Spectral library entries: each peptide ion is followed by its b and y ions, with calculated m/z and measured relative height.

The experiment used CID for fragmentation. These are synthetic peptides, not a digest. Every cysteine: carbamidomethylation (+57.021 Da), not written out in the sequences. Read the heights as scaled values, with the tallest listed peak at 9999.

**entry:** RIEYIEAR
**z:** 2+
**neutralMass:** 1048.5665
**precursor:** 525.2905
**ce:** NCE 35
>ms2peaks
m/z: 175.119 intensity: 619 ion: y_1
m/z: 244.645 intensity: 4 ion: y_4(2+)
m/z: 246.156 intensity: 6796 ion: y_2
m/z: 270.192 intensity: 103 ion: b_2
m/z: 338.195 intensity: 21 ion: b_5(2+)
m/z: 375.199 intensity: 83 ion: y_3
m/z: 399.235 intensity: 821 ion: b_3
m/z: 402.716 intensity: 13 ion: b_6(2+)
m/z: 447.240 intensity: 4 ion: y_7(2+)
m/z: 488.283 intensity: 128 ion: y_4
m/z: 562.298 intensity: 346 ion: b_4
m/z: 651.346 intensity: 1113 ion: y_5
m/z: 675.382 intensity: 955 ion: b_5
m/z: 780.389 intensity: 560 ion: y_6
m/z: 804.425 intensity: 9999 ion: b_6
m/z: 875.462 intensity: 971 ion: b_7
m/z: 893.473 intensity: 931 ion: y_7
END

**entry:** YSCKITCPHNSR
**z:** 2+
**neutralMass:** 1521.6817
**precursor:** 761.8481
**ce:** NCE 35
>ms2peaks
m/z: 251.103 intensity: 24 ion: b_2
m/z: 262.151 intensity: 319 ion: y_2
m/z: 376.194 intensity: 540 ion: y_3
m/z: 377.184 intensity: 126 ion: b_6(2+)
m/z: 411.133 intensity: 600 ion: b_3
m/z: 436.196 intensity: 68 ion: y_7(2+)
m/z: 457.199 intensity: 21 ion: b_7(2+)
m/z: 513.253 intensity: 377 ion: y_4
m/z: 539.228 intensity: 1308 ion: b_4
m/z: 556.785 intensity: 877 ion: y_9(2+)
m/z: 610.306 intensity: 6078 ion: y_5
m/z: 636.800 intensity: 2883 ion: y_10(2+)
m/z: 652.312 intensity: 3432 ion: b_5
m/z: 674.792 intensity: 291 ion: b_11(2+)
m/z: 680.316 intensity: 1196 ion: y_11(2+)
m/z: 753.360 intensity: 5722 ion: b_6
m/z: 770.336 intensity: 1576 ion: y_6
m/z: 871.384 intensity: 9999 ion: y_7
m/z: 913.391 intensity: 1826 ion: b_7
m/z: 984.468 intensity: 5278 ion: y_8
m/z: 1010.443 intensity: 114 ion: b_8
m/z: 1112.563 intensity: 712 ion: y_9
m/z: 1147.502 intensity: 467 ion: b_9
m/z: 1261.545 intensity: 270 ion: b_10
m/z: 1272.594 intensity: 138 ion: y_10
m/z: 1348.577 intensity: 308 ion: b_11
END

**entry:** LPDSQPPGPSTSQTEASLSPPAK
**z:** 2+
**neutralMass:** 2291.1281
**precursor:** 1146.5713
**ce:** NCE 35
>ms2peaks
m/z: 326.171 intensity: 8 ion: b_3
m/z: 412.255 intensity: 911 ion: y_4
m/z: 413.203 intensity: 125 ion: b_4
m/z: 499.287 intensity: 378 ion: y_5
m/z: 541.262 intensity: 638 ion: b_5
m/z: 564.798 intensity: 21 ion: y_11(2+)
m/z: 608.314 intensity: 25 ion: y_12(2+)
m/z: 612.372 intensity: 74 ion: y_6
m/z: 638.314 intensity: 117 ion: b_6
m/z: 699.404 intensity: 190 ion: y_7
m/z: 702.354 intensity: 9 ion: y_14(2+)
m/z: 735.367 intensity: 25 ion: b_7
m/z: 750.881 intensity: 23 ion: y_15(2+)
m/z: 770.441 intensity: 314 ion: y_8
m/z: 779.391 intensity: 60 ion: y_16(2+)
m/z: 792.389 intensity: 130 ion: b_8
m/z: 827.918 intensity: 176 ion: y_17(2+)
m/z: 876.444 intensity: 9999 ion: y_18(2+)
m/z: 889.441 intensity: 12 ion: b_9
m/z: 899.483 intensity: 110 ion: y_9
m/z: 940.473 intensity: 67 ion: y_19(2+)
m/z: 976.473 intensity: 48 ion: b_10
m/z: 983.989 intensity: 210 ion: y_20(2+)
m/z: 1000.531 intensity: 222 ion: y_10
m/z: 1041.503 intensity: 70 ion: y_21(2+)
m/z: 1077.521 intensity: 80 ion: b_11
m/z: 1090.029 intensity: 261 ion: y_22(2+)
m/z: 1128.589 intensity: 1013 ion: y_11
m/z: 1164.553 intensity: 77 ion: b_12
m/z: 1215.622 intensity: 281 ion: y_12
m/z: 1292.612 intensity: 117 ion: b_13
m/z: 1316.669 intensity: 162 ion: y_13
m/z: 1393.659 intensity: 26 ion: b_14
m/z: 1403.701 intensity: 71 ion: y_14
m/z: 1500.754 intensity: 618 ion: y_15
m/z: 1522.702 intensity: 133 ion: b_15
m/z: 1557.776 intensity: 434 ion: y_16
m/z: 1593.739 intensity: 170 ion: b_16
m/z: 1654.828 intensity: 1080 ion: y_17
m/z: 1680.771 intensity: 63 ion: b_17
m/z: 1751.881 intensity: 3696 ion: y_18
m/z: 1793.855 intensity: 254 ion: b_18
m/z: 1880.887 intensity: 902 ion: b_19
m/z: 1966.972 intensity: 9 ion: y_20
m/z: 1977.940 intensity: 34 ion: b_20
END

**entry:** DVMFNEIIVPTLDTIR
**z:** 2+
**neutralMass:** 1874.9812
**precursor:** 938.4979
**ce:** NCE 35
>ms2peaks
m/z: 288.203 intensity: 10 ion: y_2
m/z: 346.143 intensity: 81 ion: b_3
m/z: 389.251 intensity: 63 ion: y_3
m/z: 457.769 intensity: 13 ion: y_8(2+)
m/z: 493.212 intensity: 98 ion: b_4
m/z: 504.278 intensity: 236 ion: y_4
m/z: 607.254 intensity: 91 ion: b_5
m/z: 617.362 intensity: 156 ion: y_5
m/z: 635.374 intensity: 88 ion: y_11(2+)
m/z: 692.396 intensity: 8 ion: y_12(2+)
m/z: 718.409 intensity: 156 ion: y_6
m/z: 736.297 intensity: 565 ion: b_6
m/z: 765.930 intensity: 161 ion: y_13(2+)
m/z: 815.462 intensity: 9999 ion: y_7
m/z: 831.450 intensity: 447 ion: y_14(2+)
m/z: 849.381 intensity: 1301 ion: b_7
m/z: 880.984 intensity: 11 ion: y_15(2+)
m/z: 914.531 intensity: 4462 ion: y_8
m/z: 962.465 intensity: 1577 ion: b_8
m/z: 1027.615 intensity: 3108 ion: y_9
m/z: 1061.534 intensity: 4680 ion: b_9
m/z: 1140.699 intensity: 926 ion: y_10
m/z: 1158.586 intensity: 63 ion: b_10
m/z: 1259.634 intensity: 50 ion: b_11
m/z: 1269.741 intensity: 253 ion: y_11
m/z: 1372.718 intensity: 147 ion: b_12
m/z: 1383.784 intensity: 281 ion: y_12
m/z: 1487.745 intensity: 27 ion: b_13
m/z: 1530.853 intensity: 68 ion: y_13
m/z: 1588.793 intensity: 22 ion: b_14
m/z: 1661.893 intensity: 3 ion: y_14
m/z: 1701.877 intensity: 53 ion: b_15
END

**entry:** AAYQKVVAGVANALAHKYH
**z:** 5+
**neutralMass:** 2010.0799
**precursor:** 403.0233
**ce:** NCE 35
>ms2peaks
m/z: 143.081 intensity: 285 ion: b_2
m/z: 156.077 intensity: 654 ion: y_1
m/z: 160.074 intensity: 7 ion: y_2(2+)
m/z: 219.115 intensity: 65 ion: y_5(3+)
m/z: 224.121 intensity: 21 ion: y_3(2+)
m/z: 280.489 intensity: 236 ion: y_7(3+)
m/z: 281.653 intensity: 85 ion: b_5(2+)
m/z: 306.145 intensity: 335 ion: b_3
m/z: 318.503 intensity: 1877 ion: y_8(3+)
m/z: 328.169 intensity: 701 ion: y_5(2+)
m/z: 331.187 intensity: 457 ion: b_6(2+)
m/z: 342.182 intensity: 7646 ion: y_9(3+)
m/z: 375.205 intensity: 1644 ion: y_10(3+)
m/z: 380.721 intensity: 425 ion: b_7(2+)
m/z: 384.711 intensity: 3864 ion: y_6(2+)
m/z: 394.212 intensity: 2380 ion: y_11(3+)
m/z: 416.240 intensity: 287 ion: b_8(2+)
m/z: 417.891 intensity: 235 ion: y_12(3+)
m/z: 420.230 intensity: 3083 ion: y_7(2+)
m/z: 434.203 intensity: 679 ion: b_4
m/z: 444.751 intensity: 4846 ion: b_9(2+)
m/z: 447.235 intensity: 273 ion: y_3
m/z: 450.914 intensity: 646 ion: y_13(3+)
m/z: 477.251 intensity: 9999 ion: y_8(2+)
m/z: 483.937 intensity: 747 ion: y_14(3+)
m/z: 494.285 intensity: 3708 ion: b_10(2+)
m/z: 512.770 intensity: 6869 ion: y_9(2+)
m/z: 526.635 intensity: 315 ion: y_15(3+)
m/z: 529.803 intensity: 710 ion: b_11(2+)
m/z: 562.298 intensity: 413 ion: b_5
m/z: 562.304 intensity: 413 ion: y_10(2+)
m/z: 564.990 intensity: 66 ion: b_17(3+)
m/z: 569.321 intensity: 277 ion: y_16(3+)
m/z: 584.294 intensity: 147 ion: y_4
m/z: 586.825 intensity: 612 ion: b_12(2+)
m/z: 590.815 intensity: 540 ion: y_11(2+)
m/z: 619.344 intensity: 62 ion: b_18(3+)
m/z: 622.343 intensity: 287 ion: b_13(2+)
m/z: 623.676 intensity: 90 ion: y_17(3+)
m/z: 626.333 intensity: 234 ion: y_12(2+)
m/z: 647.355 intensity: 55 ion: y_18(3+)
m/z: 655.331 intensity: 119 ion: y_5
m/z: 661.367 intensity: 253 ion: b_6
m/z: 678.885 intensity: 13 ion: b_14(2+)
m/z: 725.402 intensity: 31 ion: y_14(2+)
m/z: 760.435 intensity: 380 ion: b_7
m/z: 768.415 intensity: 21 ion: y_6
m/z: 789.449 intensity: 717 ion: y_15(2+)
m/z: 831.472 intensity: 76 ion: b_8
m/z: 888.494 intensity: 1605 ion: b_9
m/z: 970.529 intensity: 5 ion: y_18(2+)
m/z: 987.562 intensity: 59 ion: b_10
END

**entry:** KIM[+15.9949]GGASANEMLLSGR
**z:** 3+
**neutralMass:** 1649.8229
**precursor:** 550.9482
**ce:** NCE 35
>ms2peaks
m/z: 175.119 intensity: 872 ion: y_1
m/z: 195.114 intensity: 66 ion: b_3(2+)
m/z: 232.140 intensity: 1998 ion: y_2
m/z: 242.186 intensity: 296 ion: b_2
m/z: 252.136 intensity: 85 ion: b_5(2+)
m/z: 273.174 intensity: 381 ion: y_5(2+)
m/z: 319.172 intensity: 5390 ion: y_3
m/z: 331.171 intensity: 253 ion: b_7(2+)
m/z: 338.694 intensity: 733 ion: y_6(2+)
m/z: 366.689 intensity: 354 ion: b_8(2+)
m/z: 389.222 intensity: 438 ion: b_3
m/z: 403.215 intensity: 517 ion: y_7(2+)
m/z: 423.711 intensity: 1017 ion: b_9(2+)
m/z: 432.257 intensity: 8432 ion: y_4
m/z: 446.243 intensity: 394 ion: b_4
m/z: 460.237 intensity: 804 ion: y_8(2+)
m/z: 488.232 intensity: 5053 ion: b_10(2+)
m/z: 495.755 intensity: 378 ion: y_9(2+)
m/z: 503.265 intensity: 357 ion: b_5
m/z: 539.271 intensity: 3564 ion: y_10(2+)
m/z: 545.341 intensity: 4321 ion: y_5
m/z: 574.302 intensity: 723 ion: b_6
m/z: 603.301 intensity: 640 ion: y_12(2+)
m/z: 610.294 intensity: 9999 ion: b_12(2+)
m/z: 661.334 intensity: 625 ion: b_7
m/z: 666.836 intensity: 8817 ion: b_13(2+)
m/z: 676.381 intensity: 2832 ion: y_6
m/z: 705.329 intensity: 1284 ion: y_14(2+)
m/z: 710.352 intensity: 6962 ion: b_14(2+)
m/z: 732.371 intensity: 1014 ion: b_8
m/z: 738.863 intensity: 637 ion: b_15(2+)
m/z: 761.871 intensity: 2425 ion: y_15(2+)
m/z: 805.424 intensity: 648 ion: y_7
m/z: 846.414 intensity: 400 ion: b_9
m/z: 919.467 intensity: 272 ion: y_8
m/z: 975.456 intensity: 817 ion: b_10
m/z: 990.504 intensity: 17 ion: y_9
m/z: 1106.497 intensity: 459 ion: b_11
m/z: 1148.573 intensity: 23 ion: y_11
m/z: 1205.594 intensity: 357 ion: y_12
m/z: 1219.581 intensity: 94 ion: b_12
END

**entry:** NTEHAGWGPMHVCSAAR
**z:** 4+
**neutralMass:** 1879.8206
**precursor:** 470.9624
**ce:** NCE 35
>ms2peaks
m/z: 159.100 intensity: 271 ion: y_3(2+)
m/z: 175.119 intensity: 152 ion: y_1
m/z: 216.098 intensity: 885 ion: b_2
m/z: 246.156 intensity: 64 ion: y_2
m/z: 267.466 intensity: 243 ion: y_7(3+)
m/z: 277.122 intensity: 74 ion: b_5(2+)
m/z: 282.632 intensity: 38 ion: y_5(2+)
m/z: 305.633 intensity: 133 ion: b_6(2+)
m/z: 311.146 intensity: 31 ion: y_8(3+)
m/z: 317.193 intensity: 118 ion: y_3
m/z: 332.166 intensity: 1075 ion: y_6(2+)
m/z: 343.497 intensity: 1384 ion: y_9(3+)
m/z: 345.140 intensity: 48 ion: b_3
m/z: 362.504 intensity: 3278 ion: y_10(3+)
m/z: 398.672 intensity: 295 ion: b_7(2+)
m/z: 400.695 intensity: 1798 ion: y_7(2+)
m/z: 404.225 intensity: 724 ion: y_4
m/z: 406.842 intensity: 64 ion: b_11(3+)
m/z: 424.531 intensity: 2744 ion: y_11(3+)
m/z: 427.183 intensity: 249 ion: b_8(2+)
m/z: 439.865 intensity: 84 ion: b_12(3+)
m/z: 443.538 intensity: 683 ion: y_12(3+)
m/z: 466.215 intensity: 54 ion: y_8(2+)
m/z: 467.217 intensity: 19 ion: y_13(3+)
m/z: 482.199 intensity: 172 ion: b_4
m/z: 493.208 intensity: 115 ion: b_13(3+)
m/z: 512.903 intensity: 1029 ion: y_14(3+)
m/z: 514.742 intensity: 5288 ion: y_9(2+)
m/z: 522.219 intensity: 68 ion: b_14(3+)
m/z: 541.230 intensity: 54 ion: b_10(2+)
m/z: 543.253 intensity: 9999 ion: y_10(2+)
m/z: 553.237 intensity: 68 ion: b_5
m/z: 555.917 intensity: 9418 ion: y_15(3+)
m/z: 564.256 intensity: 1802 ion: y_5
m/z: 589.600 intensity: 3171 ion: y_16(3+)
m/z: 609.759 intensity: 383 ion: b_11(2+)
m/z: 610.258 intensity: 383 ion: b_6
m/z: 636.292 intensity: 3589 ion: y_11(2+)
m/z: 659.293 intensity: 15 ion: b_12(2+)
m/z: 663.324 intensity: 646 ion: y_6
m/z: 664.803 intensity: 2929 ion: y_12(2+)
m/z: 700.322 intensity: 795 ion: y_13(2+)
m/z: 739.309 intensity: 24 ion: b_13(2+)
m/z: 768.851 intensity: 142 ion: y_14(2+)
m/z: 796.337 intensity: 181 ion: b_7
m/z: 800.383 intensity: 168 ion: y_7
m/z: 853.359 intensity: 71 ion: b_8
m/z: 931.424 intensity: 10 ion: y_8
END

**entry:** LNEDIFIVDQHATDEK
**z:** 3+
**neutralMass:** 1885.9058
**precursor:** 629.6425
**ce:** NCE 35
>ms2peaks
m/z: 196.095 intensity: 9 ion: y_3(2+)
m/z: 228.134 intensity: 590 ion: b_2
m/z: 276.155 intensity: 725 ion: y_2
m/z: 282.137 intensity: 39 ion: y_5(2+)
m/z: 350.667 intensity: 69 ion: y_6(2+)
m/z: 357.177 intensity: 373 ion: b_3
m/z: 391.182 intensity: 102 ion: y_3
m/z: 414.696 intensity: 250 ion: y_7(2+)
m/z: 472.204 intensity: 1076 ion: b_4
m/z: 472.209 intensity: 1076 ion: y_8(2+)
m/z: 492.230 intensity: 202 ion: y_4
m/z: 521.744 intensity: 1243 ion: y_9(2+)
m/z: 563.267 intensity: 489 ion: y_5
m/z: 578.286 intensity: 1660 ion: y_10(2+)
m/z: 585.288 intensity: 802 ion: b_5
m/z: 651.820 intensity: 5239 ion: y_11(2+)
m/z: 662.830 intensity: 202 ion: b_11(2+)
m/z: 698.349 intensity: 132 ion: b_12(2+)
m/z: 700.326 intensity: 832 ion: y_6
m/z: 708.362 intensity: 2210 ion: y_12(2+)
m/z: 732.356 intensity: 621 ion: b_6
m/z: 748.873 intensity: 97 ion: b_13(2+)
m/z: 765.875 intensity: 3640 ion: y_13(2+)
m/z: 806.386 intensity: 1283 ion: b_14(2+)
m/z: 828.385 intensity: 565 ion: y_7
m/z: 830.397 intensity: 9999 ion: y_14(2+)
m/z: 845.440 intensity: 370 ion: b_7
m/z: 870.907 intensity: 359 ion: b_15(2+)
m/z: 887.418 intensity: 4094 ion: y_15(2+)
m/z: 943.412 intensity: 323 ion: y_8
m/z: 944.509 intensity: 430 ion: b_8
m/z: 1042.480 intensity: 354 ion: y_9
m/z: 1059.536 intensity: 110 ion: b_9
m/z: 1155.564 intensity: 72 ion: y_10
m/z: 1187.594 intensity: 29 ion: b_10
m/z: 1302.632 intensity: 38 ion: y_11
m/z: 1415.717 intensity: 2 ion: y_12
END

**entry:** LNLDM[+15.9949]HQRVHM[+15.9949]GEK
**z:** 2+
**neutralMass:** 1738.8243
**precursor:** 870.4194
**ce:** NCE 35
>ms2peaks
m/z: 333.177 intensity: 611 ion: y_3
m/z: 341.218 intensity: 236 ion: b_3
m/z: 456.245 intensity: 493 ion: b_4
m/z: 480.212 intensity: 1354 ion: y_4
m/z: 500.753 intensity: 89 ion: y_8(2+)
m/z: 562.287 intensity: 62 ion: b_9(2+)
m/z: 569.283 intensity: 150 ion: y_9(2+)
m/z: 617.271 intensity: 1609 ion: y_5
m/z: 642.800 intensity: 4355 ion: y_10(2+)
m/z: 700.314 intensity: 534 ion: y_11(2+)
m/z: 704.335 intensity: 1027 ion: b_11(2+)
m/z: 716.340 intensity: 1059 ion: y_6
m/z: 732.845 intensity: 413 ion: b_12(2+)
m/z: 740.340 intensity: 816 ion: b_6
m/z: 797.367 intensity: 9999 ion: b_13(2+)
m/z: 813.877 intensity: 548 ion: y_13(2+)
m/z: 1000.499 intensity: 746 ion: y_8
m/z: 1024.499 intensity: 1216 ion: b_8
m/z: 1123.568 intensity: 2085 ion: b_9
m/z: 1137.558 intensity: 295 ion: y_9
m/z: 1260.627 intensity: 1617 ion: b_10
m/z: 1284.594 intensity: 77 ion: y_10
m/z: 1399.620 intensity: 106 ion: y_11
m/z: 1407.662 intensity: 622 ion: b_11
m/z: 1593.726 intensity: 54 ion: b_13
END